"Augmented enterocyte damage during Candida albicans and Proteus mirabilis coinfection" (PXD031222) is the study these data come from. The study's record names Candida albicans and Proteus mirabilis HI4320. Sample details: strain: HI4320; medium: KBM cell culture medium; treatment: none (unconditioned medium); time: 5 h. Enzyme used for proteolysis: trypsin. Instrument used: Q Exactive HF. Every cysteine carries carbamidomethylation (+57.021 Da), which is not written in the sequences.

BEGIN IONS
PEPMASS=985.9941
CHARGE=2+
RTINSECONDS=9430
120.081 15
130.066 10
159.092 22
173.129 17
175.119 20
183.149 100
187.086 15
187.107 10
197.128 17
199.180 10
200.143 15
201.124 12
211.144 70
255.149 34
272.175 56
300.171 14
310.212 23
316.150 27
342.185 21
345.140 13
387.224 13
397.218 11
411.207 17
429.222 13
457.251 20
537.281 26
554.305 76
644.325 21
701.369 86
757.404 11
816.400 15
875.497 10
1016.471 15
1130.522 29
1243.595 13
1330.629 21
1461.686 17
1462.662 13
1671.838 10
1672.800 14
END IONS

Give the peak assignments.
120.081 is imm F, 159.092 is imm W, 173.129 is SL-CO internal, 175.119 is y1, 183.149 is IP-CO internal, 201.124 is SL internal, 211.144 is IP internal, 272.175 is a2, 300.171 is b2, 342.185 is PIM internal, 397.218 is b3, 457.251 is y4, 537.281 is y5-NH3, 554.305 is y5, 701.369 is y6, 816.400 is y7, 1016.471 is y9, 1130.522 is y10, 1243.595 is y11, 1330.629 is y12, 1461.686 is y13, 1671.838 is y15

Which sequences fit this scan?
* WIPIMSLNAEDFPPANR (high)

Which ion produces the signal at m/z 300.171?
That's b2 at m/z 300.171, in other words the first 2 residues (WI), charge 1+.